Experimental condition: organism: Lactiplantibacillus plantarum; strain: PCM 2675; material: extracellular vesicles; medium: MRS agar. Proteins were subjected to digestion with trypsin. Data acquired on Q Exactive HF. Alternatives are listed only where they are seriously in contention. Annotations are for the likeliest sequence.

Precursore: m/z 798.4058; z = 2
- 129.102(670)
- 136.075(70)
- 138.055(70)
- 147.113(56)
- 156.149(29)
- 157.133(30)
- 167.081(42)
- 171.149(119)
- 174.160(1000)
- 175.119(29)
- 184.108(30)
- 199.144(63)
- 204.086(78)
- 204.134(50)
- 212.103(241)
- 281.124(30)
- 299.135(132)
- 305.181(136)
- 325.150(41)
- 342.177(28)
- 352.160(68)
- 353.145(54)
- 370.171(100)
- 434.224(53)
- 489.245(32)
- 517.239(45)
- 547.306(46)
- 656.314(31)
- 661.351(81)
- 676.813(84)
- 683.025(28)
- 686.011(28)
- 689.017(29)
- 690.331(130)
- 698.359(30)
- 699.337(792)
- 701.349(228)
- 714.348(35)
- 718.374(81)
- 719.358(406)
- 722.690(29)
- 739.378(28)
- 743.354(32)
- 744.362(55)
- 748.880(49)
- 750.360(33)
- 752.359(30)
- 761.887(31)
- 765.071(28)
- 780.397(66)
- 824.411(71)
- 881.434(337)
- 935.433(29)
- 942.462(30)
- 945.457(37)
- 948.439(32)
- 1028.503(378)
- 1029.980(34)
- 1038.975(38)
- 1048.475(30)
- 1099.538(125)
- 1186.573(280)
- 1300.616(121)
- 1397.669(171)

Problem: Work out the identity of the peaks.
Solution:
y1+	147.113
y2+	204.134
y3+	305.181
y4+	434.224
y5+	547.306
y6+	661.351
y7+	824.411
y8+	881.434
y9+	1028.503
y10+	1099.538
y11+	1186.573
y12+	1300.616
y13+	1397.669
y13++	699.337
b2+	199.144
y1-H2O+	129.102
y13-H2O++	690.331
a2+	171.149
internal-PN-CO	184.108
internal-PN	212.103
internal-PNS-H2O	281.124
internal-PNS	299.135
internal-PNSA	370.171
internal-PNSAF	517.239
imm Y	136.075

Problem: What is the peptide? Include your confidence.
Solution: VVPNSAFGYNLETGK (prob. 99%)

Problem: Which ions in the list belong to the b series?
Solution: b2.

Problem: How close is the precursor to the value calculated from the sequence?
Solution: Theoretical m/z 798.4068; mass error -1.3 ppm.

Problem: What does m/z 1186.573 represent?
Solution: m/z 1186.573, ion y11+, the last 11 residues (SAFGYNLETGK), charge 1+.

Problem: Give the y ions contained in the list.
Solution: y1, y2, y3, y4, y5, y6, y7, y8, y9, y10, y11, y12 and y13.